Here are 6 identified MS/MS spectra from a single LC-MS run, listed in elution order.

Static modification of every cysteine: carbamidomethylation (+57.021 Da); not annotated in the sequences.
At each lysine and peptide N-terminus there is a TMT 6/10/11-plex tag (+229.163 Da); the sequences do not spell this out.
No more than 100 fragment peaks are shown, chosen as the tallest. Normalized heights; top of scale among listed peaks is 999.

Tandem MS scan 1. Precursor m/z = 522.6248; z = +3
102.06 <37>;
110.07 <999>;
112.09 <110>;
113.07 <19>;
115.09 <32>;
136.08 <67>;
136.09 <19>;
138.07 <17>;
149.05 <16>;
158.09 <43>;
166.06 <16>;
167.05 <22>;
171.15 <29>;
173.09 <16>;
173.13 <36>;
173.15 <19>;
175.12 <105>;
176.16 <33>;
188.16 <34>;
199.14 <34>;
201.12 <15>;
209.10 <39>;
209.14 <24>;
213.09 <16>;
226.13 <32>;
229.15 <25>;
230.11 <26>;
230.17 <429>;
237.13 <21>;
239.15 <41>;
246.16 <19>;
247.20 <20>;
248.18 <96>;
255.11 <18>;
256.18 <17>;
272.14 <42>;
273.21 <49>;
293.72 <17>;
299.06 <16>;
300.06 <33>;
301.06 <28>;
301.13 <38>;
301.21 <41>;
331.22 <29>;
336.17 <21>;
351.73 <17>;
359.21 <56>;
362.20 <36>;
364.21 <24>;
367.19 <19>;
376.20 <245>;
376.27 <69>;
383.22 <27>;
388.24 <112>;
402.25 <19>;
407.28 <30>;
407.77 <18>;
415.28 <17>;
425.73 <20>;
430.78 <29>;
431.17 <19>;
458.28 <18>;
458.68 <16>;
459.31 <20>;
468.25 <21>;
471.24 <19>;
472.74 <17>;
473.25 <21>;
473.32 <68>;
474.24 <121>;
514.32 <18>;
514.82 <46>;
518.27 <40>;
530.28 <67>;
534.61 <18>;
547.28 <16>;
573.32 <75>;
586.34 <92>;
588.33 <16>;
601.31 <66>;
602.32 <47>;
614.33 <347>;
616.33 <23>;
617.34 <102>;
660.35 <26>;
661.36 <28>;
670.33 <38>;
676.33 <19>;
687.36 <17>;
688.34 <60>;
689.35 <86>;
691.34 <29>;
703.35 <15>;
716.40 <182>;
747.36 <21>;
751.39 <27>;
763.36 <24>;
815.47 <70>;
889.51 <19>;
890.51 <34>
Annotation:
- 175.12: y1
- 518.27: y4
- 617.34: y5
- 716.40: y6
- 815.47: y7
- 301.21: b1
- 388.24: b2
- 614.33: b4
- 751.39: b5
- 376.20: b5²⁺
- 425.73: b6²⁺
- 158.09: y1-NH3
- 272.14: y2-NH3
- 468.25: y8-NH3²⁺
- 367.19: b5-H2O²⁺
- 273.21: a1
- 586.34: a4
- 171.15: internal VV-CO
- 173.13: internal VT-CO
- 199.14: internal VV
- 201.12: internal VT
- 209.14: internal HV-CO
- 230.11: internal TQ
- 237.13: internal HV
- 102.06: imm E
- 110.07: imm H
- 112.09: imm R-NH3
- 230.17: tag ion
Ranked matches: {"ASPEHVVVTQNR": "99%"}
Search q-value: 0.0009 | Protein: Inter-alpha-trypsin inhibitor heavy chain 4 (ITIH4, A0A8C0M760) | Organism: Canis lupus | Residues the ladder does not order: P3-E4, T9-N11

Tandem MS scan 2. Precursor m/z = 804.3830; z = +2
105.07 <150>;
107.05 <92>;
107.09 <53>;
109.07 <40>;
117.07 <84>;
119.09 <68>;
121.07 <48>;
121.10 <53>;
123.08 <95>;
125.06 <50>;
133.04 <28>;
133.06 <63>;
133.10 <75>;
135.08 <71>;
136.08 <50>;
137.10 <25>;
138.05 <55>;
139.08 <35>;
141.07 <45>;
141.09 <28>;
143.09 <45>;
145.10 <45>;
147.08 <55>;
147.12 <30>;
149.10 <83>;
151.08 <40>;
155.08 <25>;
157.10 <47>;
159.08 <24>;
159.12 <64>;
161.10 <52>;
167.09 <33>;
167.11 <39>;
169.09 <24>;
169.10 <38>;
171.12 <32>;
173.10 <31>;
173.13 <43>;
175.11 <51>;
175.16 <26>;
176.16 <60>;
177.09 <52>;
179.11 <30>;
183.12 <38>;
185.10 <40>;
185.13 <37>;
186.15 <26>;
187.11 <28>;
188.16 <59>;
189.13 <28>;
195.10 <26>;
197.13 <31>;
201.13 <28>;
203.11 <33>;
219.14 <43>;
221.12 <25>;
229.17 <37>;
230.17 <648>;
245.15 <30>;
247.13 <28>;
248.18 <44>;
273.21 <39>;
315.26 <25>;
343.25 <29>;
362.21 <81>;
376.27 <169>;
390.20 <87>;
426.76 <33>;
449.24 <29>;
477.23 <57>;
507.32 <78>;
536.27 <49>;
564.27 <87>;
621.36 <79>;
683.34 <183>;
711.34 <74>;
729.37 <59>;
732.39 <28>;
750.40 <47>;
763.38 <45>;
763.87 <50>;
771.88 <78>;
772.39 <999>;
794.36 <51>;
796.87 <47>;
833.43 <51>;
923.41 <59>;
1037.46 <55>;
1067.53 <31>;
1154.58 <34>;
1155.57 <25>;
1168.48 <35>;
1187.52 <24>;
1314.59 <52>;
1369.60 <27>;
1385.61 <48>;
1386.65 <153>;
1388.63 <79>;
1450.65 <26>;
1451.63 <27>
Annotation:
- 376.27: y1
- 507.32: y2
- 621.36: y3
- 750.40: y4
- 390.20: b1
- 477.23: b2
- 564.27: b3
- 711.34: b4
- 732.39: y4-H2O
- 833.43: y5-CH4SO
- 794.36: b5-CH4SO
- 923.41: b6-CH4SO
- 1037.46: b7-CH4SO
- 362.21: a1
- 449.24: a2
- 536.27: a3
- 683.34: a4
- 772.39: precursor-CH4SO²⁺
- 133.04: imm C(cam)
- 230.17: tag ion
Ranked matches: {"CSSFM[Oxidation]ENMK": "90%"}
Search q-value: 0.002 | Residues the ladder does not order: none

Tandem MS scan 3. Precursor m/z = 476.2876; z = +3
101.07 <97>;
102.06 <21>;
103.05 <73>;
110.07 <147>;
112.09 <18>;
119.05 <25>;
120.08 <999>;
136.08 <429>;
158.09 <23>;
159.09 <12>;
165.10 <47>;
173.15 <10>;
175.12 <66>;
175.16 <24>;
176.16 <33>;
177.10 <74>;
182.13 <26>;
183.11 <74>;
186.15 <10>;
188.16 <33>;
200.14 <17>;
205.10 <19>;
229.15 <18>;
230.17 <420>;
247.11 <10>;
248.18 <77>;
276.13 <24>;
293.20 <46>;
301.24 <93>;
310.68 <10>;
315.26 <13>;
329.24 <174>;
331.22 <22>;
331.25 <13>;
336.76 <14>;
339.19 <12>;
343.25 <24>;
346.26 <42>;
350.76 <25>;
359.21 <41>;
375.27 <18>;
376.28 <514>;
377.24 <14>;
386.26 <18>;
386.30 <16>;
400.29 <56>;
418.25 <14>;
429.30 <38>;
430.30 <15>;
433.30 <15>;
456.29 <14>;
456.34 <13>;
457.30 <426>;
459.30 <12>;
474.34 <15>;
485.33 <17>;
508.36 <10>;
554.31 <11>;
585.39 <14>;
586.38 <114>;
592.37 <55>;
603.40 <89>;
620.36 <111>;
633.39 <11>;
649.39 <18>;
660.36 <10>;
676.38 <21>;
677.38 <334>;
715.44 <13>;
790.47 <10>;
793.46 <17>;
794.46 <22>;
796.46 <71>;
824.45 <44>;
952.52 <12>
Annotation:
- 376.28: y1
- 603.40: y3
- 329.24: b1
- 457.30: b2
- 620.36: b3
- 677.38: b4
- 824.45: b5
- 952.52: b6
- 585.39: y3-H2O
- 586.38: y3-NH3
- 790.47: y5-NH3
- 660.36: b4-NH3
- 301.24: a1
- 429.30: a2
- 592.37: a3
- 649.39: a4
- 796.46: a5
- 177.10: internal GF-CO
- 205.10: internal GF
- 276.13: internal FQ
- 101.07: imm Q
- 120.08: imm F
- 136.08: imm Y
- 230.17: tag ion
Ranked matches: {"VQYGFQVK": "99%"}
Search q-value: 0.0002 | Residues the ladder does not order: none

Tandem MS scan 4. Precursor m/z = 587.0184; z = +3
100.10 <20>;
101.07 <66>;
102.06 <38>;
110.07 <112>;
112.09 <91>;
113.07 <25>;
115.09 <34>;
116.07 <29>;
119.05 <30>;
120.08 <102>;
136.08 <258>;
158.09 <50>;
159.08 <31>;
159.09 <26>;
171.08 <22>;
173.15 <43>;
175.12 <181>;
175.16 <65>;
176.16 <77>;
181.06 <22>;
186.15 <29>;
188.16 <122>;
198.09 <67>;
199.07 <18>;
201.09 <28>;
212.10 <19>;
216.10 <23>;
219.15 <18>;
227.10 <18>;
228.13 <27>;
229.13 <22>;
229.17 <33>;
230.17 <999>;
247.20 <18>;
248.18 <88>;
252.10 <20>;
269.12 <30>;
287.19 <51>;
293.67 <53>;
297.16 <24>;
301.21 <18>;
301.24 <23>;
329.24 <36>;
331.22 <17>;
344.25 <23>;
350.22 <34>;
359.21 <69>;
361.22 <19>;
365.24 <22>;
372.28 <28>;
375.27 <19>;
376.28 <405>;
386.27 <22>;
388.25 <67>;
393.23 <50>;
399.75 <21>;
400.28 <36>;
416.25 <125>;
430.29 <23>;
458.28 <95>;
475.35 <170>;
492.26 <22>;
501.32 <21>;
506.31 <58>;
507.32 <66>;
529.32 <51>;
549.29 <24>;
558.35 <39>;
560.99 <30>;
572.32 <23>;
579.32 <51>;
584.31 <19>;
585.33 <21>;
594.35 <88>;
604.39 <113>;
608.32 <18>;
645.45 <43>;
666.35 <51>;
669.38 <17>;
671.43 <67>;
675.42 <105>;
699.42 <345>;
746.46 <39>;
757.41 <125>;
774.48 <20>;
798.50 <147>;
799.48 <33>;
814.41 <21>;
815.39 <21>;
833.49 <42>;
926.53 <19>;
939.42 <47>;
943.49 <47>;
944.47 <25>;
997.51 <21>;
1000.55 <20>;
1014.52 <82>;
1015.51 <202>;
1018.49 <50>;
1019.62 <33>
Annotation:
- 376.28: y1
- 475.35: y2
- 604.39: y3
- 675.42: y4
- 746.46: y5
- 833.49: y6
- 359.21: b1
- 458.28: b2
- 699.42: b4
- 331.22: a1
- 430.29: a2
- 558.35: a3
- 671.43: a4
- 101.07: imm Q
- 102.06: imm E
- 230.17: tag ion
Ranked matches: {"EVQLVQSAAEVK": "99%"}
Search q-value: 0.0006 | Residues the ladder does not order: Q3-L4, V5-Q6

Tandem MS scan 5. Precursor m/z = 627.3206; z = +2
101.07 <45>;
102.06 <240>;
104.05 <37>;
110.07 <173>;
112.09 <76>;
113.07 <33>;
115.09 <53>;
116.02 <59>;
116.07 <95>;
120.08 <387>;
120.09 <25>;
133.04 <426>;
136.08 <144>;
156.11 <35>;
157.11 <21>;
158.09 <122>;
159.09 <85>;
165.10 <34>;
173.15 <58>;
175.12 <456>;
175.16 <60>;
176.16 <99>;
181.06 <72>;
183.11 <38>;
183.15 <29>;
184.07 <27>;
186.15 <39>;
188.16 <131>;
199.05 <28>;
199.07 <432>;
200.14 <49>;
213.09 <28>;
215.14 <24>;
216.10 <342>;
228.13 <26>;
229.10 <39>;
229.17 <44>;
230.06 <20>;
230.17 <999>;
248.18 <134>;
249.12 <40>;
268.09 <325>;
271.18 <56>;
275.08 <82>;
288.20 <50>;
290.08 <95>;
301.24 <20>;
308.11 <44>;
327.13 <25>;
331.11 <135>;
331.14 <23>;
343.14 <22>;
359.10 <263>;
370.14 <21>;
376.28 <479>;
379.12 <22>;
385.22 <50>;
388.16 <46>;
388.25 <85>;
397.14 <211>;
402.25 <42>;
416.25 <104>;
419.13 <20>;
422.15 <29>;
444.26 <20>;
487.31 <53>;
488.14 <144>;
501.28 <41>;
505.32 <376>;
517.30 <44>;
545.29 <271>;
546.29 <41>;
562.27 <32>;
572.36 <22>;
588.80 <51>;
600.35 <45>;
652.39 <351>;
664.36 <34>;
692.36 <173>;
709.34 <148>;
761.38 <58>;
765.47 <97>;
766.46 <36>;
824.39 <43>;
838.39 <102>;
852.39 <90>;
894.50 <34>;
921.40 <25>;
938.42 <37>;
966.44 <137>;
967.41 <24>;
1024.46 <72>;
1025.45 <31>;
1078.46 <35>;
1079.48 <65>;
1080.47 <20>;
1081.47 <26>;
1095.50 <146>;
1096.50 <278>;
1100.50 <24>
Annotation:
- 175.12: y1
- 288.20: y2
- 402.25: y3
- 562.27: y4
- 709.34: y5
- 838.39: y6
- 416.25: b1
- 545.29: b2
- 692.36: b3
- 852.39: b4
- 966.44: b5
- 157.11: y1-H2O
- 158.09: y1-NH3
- 271.18: y2-NH3
- 385.22: y3-NH3
- 388.25: a1
- 517.30: a2
- 664.36: a3
- 422.15: internal FCN
- 102.06: imm E
- 112.09: imm R-NH3
- 120.08: imm F
- 133.04: imm C(cam)
- 159.09: imm W
- 230.17: tag ion
Ranked matches: {"WEFCNLR": "99%"}
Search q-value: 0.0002 | Residues the ladder does not order: none

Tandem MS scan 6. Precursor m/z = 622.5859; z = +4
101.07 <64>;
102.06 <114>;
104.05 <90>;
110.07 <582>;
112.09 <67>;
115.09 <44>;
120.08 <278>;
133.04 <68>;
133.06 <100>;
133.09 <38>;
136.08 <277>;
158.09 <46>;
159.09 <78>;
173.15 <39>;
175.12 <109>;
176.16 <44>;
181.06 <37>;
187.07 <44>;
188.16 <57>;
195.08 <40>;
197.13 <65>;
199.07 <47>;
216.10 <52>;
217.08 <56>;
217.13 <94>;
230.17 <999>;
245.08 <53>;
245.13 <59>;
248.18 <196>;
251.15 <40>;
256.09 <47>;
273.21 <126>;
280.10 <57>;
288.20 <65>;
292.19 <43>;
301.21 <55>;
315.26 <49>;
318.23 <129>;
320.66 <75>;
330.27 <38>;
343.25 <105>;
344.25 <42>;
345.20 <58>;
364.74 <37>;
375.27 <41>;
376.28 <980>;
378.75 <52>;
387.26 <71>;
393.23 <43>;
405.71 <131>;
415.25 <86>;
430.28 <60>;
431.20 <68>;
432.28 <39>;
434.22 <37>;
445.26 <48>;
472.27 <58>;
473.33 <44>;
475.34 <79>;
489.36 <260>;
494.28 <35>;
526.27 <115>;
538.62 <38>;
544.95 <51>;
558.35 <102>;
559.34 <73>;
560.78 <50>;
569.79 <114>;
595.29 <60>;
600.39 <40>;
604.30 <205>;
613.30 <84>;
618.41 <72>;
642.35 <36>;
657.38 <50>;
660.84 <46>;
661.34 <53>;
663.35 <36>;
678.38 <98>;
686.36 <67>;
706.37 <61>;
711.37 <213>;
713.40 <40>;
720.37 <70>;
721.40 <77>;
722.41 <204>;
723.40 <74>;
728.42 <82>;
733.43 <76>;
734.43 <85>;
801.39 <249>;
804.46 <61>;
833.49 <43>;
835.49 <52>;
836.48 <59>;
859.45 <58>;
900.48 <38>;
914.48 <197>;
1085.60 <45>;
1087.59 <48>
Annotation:
- 376.28: y1
- 489.36: y2
- 618.41: y3
- 733.43: y4
- 804.46: y5
- 472.27: b2
- 686.36: b4
- 801.39: b5
- 914.48: b6
- 526.27: b7²⁺
- 569.79: b8²⁺
- 613.30: b9²⁺
- 720.37: b11²⁺
- 600.39: y3-H2O
- 560.78: b8-H2O²⁺
- 604.30: b9-H2O²⁺
- 660.84: b10-H2O²⁺
- 661.34: b10-NH3²⁺
- 711.37: b11-H2O²⁺
- 101.07: imm Q
- 102.06: imm E
- 110.07: imm H
- 120.08: imm F
- 230.17: tag ion
Ranked matches: {"QNVDDLHSSLTPFADELK": "99%"}
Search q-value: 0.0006 | Protein: Apolipoprotein A-IV (APOA4, E2RE76) | Organism: Canis lupus | Residues the ladder does not order: Q1-N2, V3-D4, L10-T11, P12-F13

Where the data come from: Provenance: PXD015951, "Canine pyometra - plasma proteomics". Organism of origin: Canis lupus familiaris. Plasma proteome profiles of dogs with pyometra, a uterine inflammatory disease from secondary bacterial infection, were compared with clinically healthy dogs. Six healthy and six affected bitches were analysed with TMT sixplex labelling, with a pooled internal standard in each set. The sample: material: blood plasma. Proteolysis: trypsin. MS instrument: Q Exactive Plus.